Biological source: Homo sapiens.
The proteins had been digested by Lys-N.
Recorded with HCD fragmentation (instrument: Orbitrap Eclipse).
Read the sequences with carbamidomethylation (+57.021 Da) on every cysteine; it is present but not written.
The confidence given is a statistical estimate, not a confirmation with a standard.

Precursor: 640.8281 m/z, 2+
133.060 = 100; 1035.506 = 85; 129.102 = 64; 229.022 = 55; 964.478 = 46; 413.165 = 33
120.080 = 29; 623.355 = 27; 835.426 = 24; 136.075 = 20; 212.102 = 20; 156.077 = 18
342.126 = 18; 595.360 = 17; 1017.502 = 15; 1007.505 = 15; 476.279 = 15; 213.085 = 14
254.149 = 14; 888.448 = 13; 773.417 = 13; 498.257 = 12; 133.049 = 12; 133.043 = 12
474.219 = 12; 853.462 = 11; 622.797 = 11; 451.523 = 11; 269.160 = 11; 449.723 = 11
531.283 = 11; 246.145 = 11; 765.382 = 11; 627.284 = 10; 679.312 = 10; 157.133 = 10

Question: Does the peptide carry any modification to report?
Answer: No modification to report.

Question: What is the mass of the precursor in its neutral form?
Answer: Applying (m/z − 1.00728) × 2 yields 1279.642 Da.

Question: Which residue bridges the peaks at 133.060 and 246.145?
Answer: A difference of 113.085 is observed; it matches leucine or isoleucine (L/I), residue mass 113.084.

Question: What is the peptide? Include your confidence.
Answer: {"KSLFFPDEAIN": 0.99}

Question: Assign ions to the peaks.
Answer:
Imm-F 120.080
y1 133.060
int. PD 213.085
y2 246.145
int. PDE 342.126
int. PDEA 413.165
b4 476.279
a5 595.360
b5 623.355
b7 835.426
b8 964.478
b9-18 1017.502
b9 1035.506

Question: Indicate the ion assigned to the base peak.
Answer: The ion y1 gives the peak at m/z 133.060; it corresponds to the last residue (N), charge 1+.

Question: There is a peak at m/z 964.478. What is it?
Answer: You are looking at b8 at m/z 964.478, which corresponds to the first 8 residues (KSLFFPDE), charge 1+.

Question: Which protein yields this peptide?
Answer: Glutamate--cysteine ligase catalytic subunit (GCLC, P48506), residues 171 to 181.